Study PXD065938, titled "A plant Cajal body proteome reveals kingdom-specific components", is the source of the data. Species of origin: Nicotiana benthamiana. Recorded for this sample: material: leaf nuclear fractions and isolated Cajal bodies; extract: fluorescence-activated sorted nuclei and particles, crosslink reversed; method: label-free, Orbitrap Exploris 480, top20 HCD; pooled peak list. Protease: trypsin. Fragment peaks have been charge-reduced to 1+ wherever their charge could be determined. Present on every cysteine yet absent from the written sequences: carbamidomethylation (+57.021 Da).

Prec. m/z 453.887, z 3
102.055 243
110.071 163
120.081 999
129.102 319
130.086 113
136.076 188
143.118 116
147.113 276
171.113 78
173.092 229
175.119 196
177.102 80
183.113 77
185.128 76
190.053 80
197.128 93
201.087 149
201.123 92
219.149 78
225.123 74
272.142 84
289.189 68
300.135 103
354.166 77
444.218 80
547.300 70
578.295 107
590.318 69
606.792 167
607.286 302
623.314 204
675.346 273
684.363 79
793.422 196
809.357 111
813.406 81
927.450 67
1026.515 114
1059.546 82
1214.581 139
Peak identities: 102.06 is immonium E, 110.07 is immonium H, 120.08 is immonium F, 175.12 is y1, 177.10 is a2, 547.30 is y4, 606.79 is y10++, 684.36 is y5, 813.41 is y6, 927.45 is y7, 1026.52 is y8
Peptide call: FGEVNEHQIMR - almost certain, 99%
Chemical formula: C58H90N18O18S
Bond coverage: 7 of 10
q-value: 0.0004
Neutral mass: 1358.639 Da
Order not shown by the fragments: G2-E3, Q8-M10